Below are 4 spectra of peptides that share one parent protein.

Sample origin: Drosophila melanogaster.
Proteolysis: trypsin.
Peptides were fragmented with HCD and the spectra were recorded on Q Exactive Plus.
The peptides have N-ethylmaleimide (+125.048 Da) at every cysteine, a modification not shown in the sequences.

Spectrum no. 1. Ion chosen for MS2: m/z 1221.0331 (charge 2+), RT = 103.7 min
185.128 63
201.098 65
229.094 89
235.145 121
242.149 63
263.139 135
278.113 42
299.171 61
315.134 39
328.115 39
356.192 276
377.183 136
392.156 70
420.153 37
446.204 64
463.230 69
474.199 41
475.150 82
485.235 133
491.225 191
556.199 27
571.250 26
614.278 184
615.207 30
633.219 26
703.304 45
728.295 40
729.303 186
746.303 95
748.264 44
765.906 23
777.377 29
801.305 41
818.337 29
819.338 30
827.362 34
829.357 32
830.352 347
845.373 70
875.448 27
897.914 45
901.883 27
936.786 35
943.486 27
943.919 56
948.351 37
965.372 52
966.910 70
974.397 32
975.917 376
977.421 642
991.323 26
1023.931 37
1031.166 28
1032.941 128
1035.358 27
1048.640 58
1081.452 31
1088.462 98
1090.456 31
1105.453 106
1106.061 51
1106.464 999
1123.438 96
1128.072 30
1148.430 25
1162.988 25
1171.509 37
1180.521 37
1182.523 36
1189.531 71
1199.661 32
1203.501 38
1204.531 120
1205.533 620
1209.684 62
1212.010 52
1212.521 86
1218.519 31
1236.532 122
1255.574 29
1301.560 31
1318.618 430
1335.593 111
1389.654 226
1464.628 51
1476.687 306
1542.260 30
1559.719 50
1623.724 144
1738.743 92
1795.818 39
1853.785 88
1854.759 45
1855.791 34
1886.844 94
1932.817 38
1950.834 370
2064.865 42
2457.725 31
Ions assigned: 1106.464: y10, 977.421: y9, 1205.533: y11, 1318.618: y12, 975.917: y18++, 1950.834: y18, 830.352: y8, 1476.687: y14, 356.192: y4, 1389.654: y13, 491.225: b4, 729.303: y7, 614.278: y6, 1623.724: y15, 377.183: b3, 263.139: b2, 485.235: y5, 1032.941: y19++, 1236.532: b11, 235.145: a2, 1335.593: b12, 1088.462: y10-H2O, 1123.438: b10, 1886.844: y18-CH4SO, 1738.743: y16, 229.094: int NN, 1853.785: y17, 1212.521: prec-NH3++, 475.150: int PDDM(+15.99), 392.156: int YNN, 966.910: y18-H2O++, 463.230: a4, 201.098: int NN-CO, 185.128: y1, 242.149: y2, 299.171: y3, 943.919: y18-CH4SO++, 965.372: b8, 1464.628: b13, 1559.719: y15-CH4SO, 703.304: b6, 2064.865: y19, 278.113: int YN, 474.199: b4-NH3, 801.305: b7-NH3, 328.115: int PDD, 1932.817: y18-H2O, 948.351: b8-NH3, 1023.931: y19-H2O++, 1081.452: y20-NH3++, 1218.519: b11-H2O, 818.337: b7, 633.219: int PDDM(+15.99)SA, 571.250: b5-NH3, 1162.988: y21-NH3++
Possible identities:
#1 VYNNPDDM(+15.99)SALVEFTDEEGGGR(+10.01) (near certain)

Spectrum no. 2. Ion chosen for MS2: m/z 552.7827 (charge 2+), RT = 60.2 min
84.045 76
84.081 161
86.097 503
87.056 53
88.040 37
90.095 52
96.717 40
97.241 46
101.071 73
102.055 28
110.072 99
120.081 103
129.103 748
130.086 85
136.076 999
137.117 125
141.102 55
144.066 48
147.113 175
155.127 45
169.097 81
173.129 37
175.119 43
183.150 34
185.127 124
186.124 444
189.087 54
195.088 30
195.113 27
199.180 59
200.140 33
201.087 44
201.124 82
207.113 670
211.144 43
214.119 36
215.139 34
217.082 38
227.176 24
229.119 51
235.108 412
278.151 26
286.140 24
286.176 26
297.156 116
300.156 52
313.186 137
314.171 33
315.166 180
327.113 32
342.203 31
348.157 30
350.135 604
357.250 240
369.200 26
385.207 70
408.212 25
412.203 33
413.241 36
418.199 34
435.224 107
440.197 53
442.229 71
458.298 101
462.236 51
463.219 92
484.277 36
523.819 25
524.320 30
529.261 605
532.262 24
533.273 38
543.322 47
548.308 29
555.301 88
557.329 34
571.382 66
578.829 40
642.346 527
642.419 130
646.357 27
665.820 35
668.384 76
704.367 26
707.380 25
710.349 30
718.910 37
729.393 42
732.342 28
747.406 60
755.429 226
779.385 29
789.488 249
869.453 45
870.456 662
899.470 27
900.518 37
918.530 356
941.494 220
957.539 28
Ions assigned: 136.076: immonium Y, 207.113: a2, 870.456: y7, 529.261: y4, 350.135: b3, 642.346: y5, 86.097: immonium L/I, 235.108: b2, 755.429: y6, 941.494: y8, 313.186: y2, 185.127: y1, 435.224: a4, 463.219: b4, 201.124: int LS, 84.045: immonium E-H2O, 101.071: immonium Q, 442.229: y3, 199.180: int LL-CO, 189.087: int SE-CO, 300.156: int ADL, 229.119: int DL, 217.082: int SE, 173.129: int LS-CO, 88.040: immonium D, 413.241: int ADLL, 342.203: int DLL, 102.055: immonium E, 227.176: int LL
Possible identities:
#1 YADLLSEQR(+10.01) (near certain)

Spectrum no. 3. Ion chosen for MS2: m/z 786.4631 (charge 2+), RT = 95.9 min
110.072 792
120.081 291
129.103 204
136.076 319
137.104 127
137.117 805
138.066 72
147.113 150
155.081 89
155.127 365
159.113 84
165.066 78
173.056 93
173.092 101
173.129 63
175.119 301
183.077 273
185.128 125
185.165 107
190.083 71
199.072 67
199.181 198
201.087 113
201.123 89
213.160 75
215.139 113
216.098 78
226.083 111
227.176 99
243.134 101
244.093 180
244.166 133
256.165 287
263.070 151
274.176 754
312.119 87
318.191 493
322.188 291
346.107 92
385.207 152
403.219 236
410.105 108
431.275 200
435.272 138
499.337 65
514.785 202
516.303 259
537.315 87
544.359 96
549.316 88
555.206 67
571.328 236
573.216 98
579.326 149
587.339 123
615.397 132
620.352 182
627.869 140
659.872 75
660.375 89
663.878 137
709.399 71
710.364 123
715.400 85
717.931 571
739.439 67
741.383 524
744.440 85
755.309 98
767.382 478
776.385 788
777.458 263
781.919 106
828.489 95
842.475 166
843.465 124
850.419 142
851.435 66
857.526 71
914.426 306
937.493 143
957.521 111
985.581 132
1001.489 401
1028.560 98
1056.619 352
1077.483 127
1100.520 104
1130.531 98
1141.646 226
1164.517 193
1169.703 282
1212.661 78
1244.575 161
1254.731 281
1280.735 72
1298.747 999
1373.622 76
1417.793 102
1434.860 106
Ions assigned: 1298.747: y11, 137.117: y1-H2O, 110.072: immonium H, 274.176: b2, 717.931: y12++, 318.191: y2, 155.127: y1, 1056.619: y9, 136.076: immonium Y, 256.165: b2-H2O, 1169.703: y10, 1254.731: b11, 183.077: int EA-H2O, 777.458: prec-H2O++, 516.303: b4, 403.219: b3, 571.328: b10++, 1141.646: b10, 514.785: b9++, 431.275: y3, 199.181: int LL-CO, 385.207: b3-H2O, 627.869: b11++, 985.581: y8, 615.397: y5, 185.128: int IA, 587.339: b5, 201.087: int EA, 215.139: int EI-CO, 957.521: b8, 1434.860: y12, 1417.793: b12, 243.134: int EI, 173.092: int EA-CO, 227.176: int LL, 1028.560: b9, 544.359: y4, 828.489: b7, 715.400: b6, 744.440: y6, 1280.735: y11-H2O, 709.399: b12++, 857.526: y7
Possible identities:
#1 HK(+8.01)EIAQLEALLYK(+8.01) (near certain)

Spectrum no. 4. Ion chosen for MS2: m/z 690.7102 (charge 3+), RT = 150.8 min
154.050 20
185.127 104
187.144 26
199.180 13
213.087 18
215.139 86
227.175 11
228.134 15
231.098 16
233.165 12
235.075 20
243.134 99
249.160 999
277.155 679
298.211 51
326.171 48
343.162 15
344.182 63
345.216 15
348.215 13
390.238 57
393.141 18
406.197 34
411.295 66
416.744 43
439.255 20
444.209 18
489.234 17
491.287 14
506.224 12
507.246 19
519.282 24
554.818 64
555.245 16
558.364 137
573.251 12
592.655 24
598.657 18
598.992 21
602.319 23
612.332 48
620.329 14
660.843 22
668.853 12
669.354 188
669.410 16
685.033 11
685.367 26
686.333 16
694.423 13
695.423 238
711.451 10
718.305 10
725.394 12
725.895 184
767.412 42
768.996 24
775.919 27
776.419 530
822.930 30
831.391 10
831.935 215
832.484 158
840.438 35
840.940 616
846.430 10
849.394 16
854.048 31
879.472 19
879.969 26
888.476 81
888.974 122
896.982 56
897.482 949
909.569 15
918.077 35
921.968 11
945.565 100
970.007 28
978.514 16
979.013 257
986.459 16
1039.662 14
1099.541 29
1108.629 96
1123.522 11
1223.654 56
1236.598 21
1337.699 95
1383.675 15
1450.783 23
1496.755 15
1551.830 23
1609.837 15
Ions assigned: 249.160: a2, 897.482: y14++, 277.155: b2, 840.940: y13++, 776.419: y12++, 979.013: y15++, 695.423: y5, 831.935: y13-H2O++, 669.354: y10++, 725.895: y11++, 832.484: y6, 558.364: y4, 888.974: y14-NH3++, 185.127: y1, 945.565: y7, 243.134: int IE, 1108.629: y8, 1337.699: y10, 215.139: int TL, 888.476: y14-H2O++, 411.295: y3, 554.818: y8++, 344.182: int IET, 390.238: b3, 1223.654: y9, 298.211: y2, 612.332: y9++, 326.171: int IET-H2O, 416.744: y6++, 767.412: y12-H2O++, 406.197: int YIE, 970.007: y15-H2O++, 187.144: int TL-CO, 519.282: b4, 1450.783: y11, 1551.830: y12, 602.319: b5-H2O, 660.843: y10-NH3++, 598.992: y14+++ M+1, 507.246: int YIET, 213.087: int ET-H2O, 444.209: int TLND, 393.141: int NDY, 598.657: y14+++, 231.098: int ET, 343.162: int LND, 228.134: int LN, 491.287: a4, 620.329: b5, 199.180: int IL-CO, 348.215: y5++, 506.224: int LNDY, 227.175: int IL, 685.033: prec-NH3+++
Possible identities:
#1 IYIETLNDYLHHFILR(+10.01) (near certain)

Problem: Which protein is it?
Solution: Splicing factor 3A subunit 3 (noi, O46106).

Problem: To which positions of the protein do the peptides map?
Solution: VYNNPDDMSALVEFTDEEGGGR (116-137), IYIETLNDYLHHFILR (183-198), HKEIAQLEALLYK (318-330), YADLLSEQR (331-339).

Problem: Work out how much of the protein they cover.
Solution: A total of 60 of 503 residues (12%).